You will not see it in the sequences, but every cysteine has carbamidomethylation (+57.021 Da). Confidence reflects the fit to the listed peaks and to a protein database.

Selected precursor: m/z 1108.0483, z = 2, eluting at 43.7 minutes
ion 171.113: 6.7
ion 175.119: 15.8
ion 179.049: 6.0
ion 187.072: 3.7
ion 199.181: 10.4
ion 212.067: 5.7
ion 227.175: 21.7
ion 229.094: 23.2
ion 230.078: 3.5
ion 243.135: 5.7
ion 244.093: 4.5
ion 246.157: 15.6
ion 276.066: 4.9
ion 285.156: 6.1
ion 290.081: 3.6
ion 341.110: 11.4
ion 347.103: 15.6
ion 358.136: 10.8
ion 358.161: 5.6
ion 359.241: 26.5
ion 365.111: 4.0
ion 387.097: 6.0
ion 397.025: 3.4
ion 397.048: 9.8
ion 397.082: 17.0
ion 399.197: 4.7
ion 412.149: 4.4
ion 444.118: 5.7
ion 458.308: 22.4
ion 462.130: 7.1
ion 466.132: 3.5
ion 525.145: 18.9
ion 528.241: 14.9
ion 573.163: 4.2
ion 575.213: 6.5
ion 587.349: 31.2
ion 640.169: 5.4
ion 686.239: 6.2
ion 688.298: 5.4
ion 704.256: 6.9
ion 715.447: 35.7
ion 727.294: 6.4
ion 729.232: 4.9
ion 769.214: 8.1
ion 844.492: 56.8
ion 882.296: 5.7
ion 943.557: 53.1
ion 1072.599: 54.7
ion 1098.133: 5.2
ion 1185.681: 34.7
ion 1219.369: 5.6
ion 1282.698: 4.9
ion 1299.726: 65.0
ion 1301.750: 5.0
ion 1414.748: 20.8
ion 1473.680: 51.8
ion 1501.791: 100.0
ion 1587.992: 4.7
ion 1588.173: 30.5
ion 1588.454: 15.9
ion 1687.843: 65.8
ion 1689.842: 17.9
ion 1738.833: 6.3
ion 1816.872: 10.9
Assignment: AVNNEGESDNLEVEKEVLAR
Chance of being right: 0.99
Next best: n/a
Calculated mass: 2214.0764 Da; Bonds covered: 17 of 19; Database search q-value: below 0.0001; Order not fixed by the main ion series: A1-V2, G6-E7
Fragment assignments:
171.113 → b2
175.119 → y1
187.072 → int(EG)
229.094 → int(NN)
230.078 → int(DN)
243.135 → int(LE)
244.093 → int(NE)
246.157 → y2
285.156 → b3
358.136 → int(NNE)
358.161 → int(EVE)
359.241 → y3
399.197 → b4
458.308 → y4
528.241 → b5
587.349 → y5
715.447 → y6
844.492 → y7
943.557 → y8
1072.599 → y9
1185.681 → y10
1282.698 → y11-NH3
1299.726 → y11
1414.748 → y12
1501.791 → y13
1687.843 → y15
1816.872 → y16

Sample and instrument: Sample source (organism): Schistosoma mansoni. Sample details: material: esophageal fragment; time: adult, 45 days after mouse infection. The proteins underwent trypsin digestion.